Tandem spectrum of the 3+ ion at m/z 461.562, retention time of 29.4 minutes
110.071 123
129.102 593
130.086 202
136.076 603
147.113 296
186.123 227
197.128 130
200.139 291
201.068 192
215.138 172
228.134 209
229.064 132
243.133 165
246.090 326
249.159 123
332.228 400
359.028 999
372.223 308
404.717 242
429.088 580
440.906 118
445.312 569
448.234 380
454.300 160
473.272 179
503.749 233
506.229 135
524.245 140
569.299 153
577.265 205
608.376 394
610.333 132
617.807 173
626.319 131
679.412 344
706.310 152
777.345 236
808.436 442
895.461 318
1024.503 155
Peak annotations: 110.071 [imm H]; 129.102 [y1-H2O]; 130.086 [y1-NH3]; 147.113 [y1]; 228.134 [y4-H2O^2]; 229.064 [b2-NH3]; 246.090 [b2]; 372.223 [y3]; 404.717 [y7^2]; 448.234 [y8^2]; 473.272 [y4]; 503.749 [y9-H2O^2]; 506.229 [b9^2]; 569.299 [y10^2]; 610.333 [y5]; 617.807 [y11-NH3^2]; 626.319 [y11^2]; 808.436 [y7]; 895.461 [y8]; 1024.503 [y9]
First choice: MNLESPTHTPQK, 99%
Theoretical neutral mass: 1381.6660 Da
Intensity explained: 44%

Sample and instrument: The sample derives from Homo sapiens. Precursor fragmentation: HCD.